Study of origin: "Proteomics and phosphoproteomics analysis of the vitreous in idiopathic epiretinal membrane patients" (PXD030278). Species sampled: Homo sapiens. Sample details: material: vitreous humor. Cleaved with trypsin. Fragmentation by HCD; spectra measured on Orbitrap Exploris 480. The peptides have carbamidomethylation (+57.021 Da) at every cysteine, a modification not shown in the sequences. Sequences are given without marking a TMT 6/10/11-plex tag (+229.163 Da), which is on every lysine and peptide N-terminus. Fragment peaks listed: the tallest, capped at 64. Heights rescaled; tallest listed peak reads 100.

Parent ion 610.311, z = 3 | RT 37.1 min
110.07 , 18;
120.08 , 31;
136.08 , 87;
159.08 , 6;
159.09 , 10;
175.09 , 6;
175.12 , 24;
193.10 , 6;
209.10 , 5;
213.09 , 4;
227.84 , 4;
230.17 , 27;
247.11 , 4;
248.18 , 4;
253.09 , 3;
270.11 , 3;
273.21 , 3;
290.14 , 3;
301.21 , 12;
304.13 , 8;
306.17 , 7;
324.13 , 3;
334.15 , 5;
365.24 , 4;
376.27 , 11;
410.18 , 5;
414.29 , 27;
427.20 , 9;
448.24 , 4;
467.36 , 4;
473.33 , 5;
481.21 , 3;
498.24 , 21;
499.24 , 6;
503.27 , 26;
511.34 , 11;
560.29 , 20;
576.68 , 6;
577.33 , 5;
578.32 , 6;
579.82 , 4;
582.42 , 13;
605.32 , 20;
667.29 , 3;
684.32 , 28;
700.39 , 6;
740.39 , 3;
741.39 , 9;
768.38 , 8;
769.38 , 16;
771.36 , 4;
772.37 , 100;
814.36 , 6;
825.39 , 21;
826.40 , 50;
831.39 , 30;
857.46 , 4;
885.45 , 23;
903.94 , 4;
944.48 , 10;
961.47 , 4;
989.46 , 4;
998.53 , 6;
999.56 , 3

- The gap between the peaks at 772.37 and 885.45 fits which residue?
  A residue mass of 113.08, that of leucine or isoleucine (L/I), matches the observed gap of 113.08.

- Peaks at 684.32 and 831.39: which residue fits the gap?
  The observed gap, 147.07, agrees with the residue mass of phenylalanine (F), 147.07.

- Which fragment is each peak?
  110.07 [immonium H] | 120.08 [immonium F] | 159.09 [immonium W] | 175.12 [y1] | 209.10 [AH internal] | 213.09 [PD internal] | 230.17 [intact tag] | 253.09 [HD internal] | 270.11 [DGP internal] | 290.14 [y2] | 324.13 [AHD internal] | 334.15 [y5-NH3^2] | 410.18 [y3-NH3] | 427.20 [y3] | 481.21 [y4-NH3] | 498.24 [y4] | 503.27 [b3] | 560.29 [b4] | 667.29 [y5-NH3] | 684.32 [y5] | 772.37 [b6] | 814.36 [y6-NH3] | 831.39 [y6] | 857.46 [a7] | 885.45 [b7] | 944.48 [y7] | 998.53 [b8]

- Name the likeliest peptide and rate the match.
  TGDGPDIIFWAHDR
Estimated probability: 99%